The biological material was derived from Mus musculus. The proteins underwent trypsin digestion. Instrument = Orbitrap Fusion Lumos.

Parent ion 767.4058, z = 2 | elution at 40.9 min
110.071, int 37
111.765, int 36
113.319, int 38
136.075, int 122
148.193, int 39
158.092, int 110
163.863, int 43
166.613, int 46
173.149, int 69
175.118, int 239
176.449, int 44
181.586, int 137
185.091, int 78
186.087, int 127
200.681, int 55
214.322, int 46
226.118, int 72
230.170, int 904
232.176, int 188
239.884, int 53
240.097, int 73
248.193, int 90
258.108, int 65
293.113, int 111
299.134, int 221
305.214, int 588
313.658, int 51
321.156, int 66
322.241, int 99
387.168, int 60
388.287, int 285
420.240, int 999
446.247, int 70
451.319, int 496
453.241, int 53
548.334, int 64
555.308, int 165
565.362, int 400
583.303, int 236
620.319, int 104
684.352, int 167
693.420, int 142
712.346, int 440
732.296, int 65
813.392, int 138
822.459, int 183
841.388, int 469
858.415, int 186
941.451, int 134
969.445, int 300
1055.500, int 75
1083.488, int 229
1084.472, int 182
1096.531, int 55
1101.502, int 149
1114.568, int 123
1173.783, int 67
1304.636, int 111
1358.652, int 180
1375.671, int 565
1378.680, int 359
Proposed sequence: (+304.21)-DYEEQNK(+304.21)
Confidence in the match: near certain
Competing matches: none
Explained intensity: 52%; Bond coverage: 6 of 6; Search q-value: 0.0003; From protein: Macrophage colony-stimulating factor 1 (Csf1, P07141); Protein positions: 126-132; Protein's organism: Mus musculus; Observed mass: 1532.797 Da
Assignments: 451.319 y1+; 565.362 y2+; 693.420 y3+; 822.459 y4+; 1114.568 y6+; 420.240 b1+; 583.303 b2+; 712.346 b3+; 841.388 b4+; 969.445 b5+; 1083.488 b6+; 548.334 y2-NH3+; 555.308 a2+; 684.352 a3+; 813.392 a4+; 941.451 a5+; 1055.500 a6+; 240.097 int(EQ-H2O); 258.108 int(EQ); 293.113 int(YE); 136.075 immonium Y; 305.214 intact tag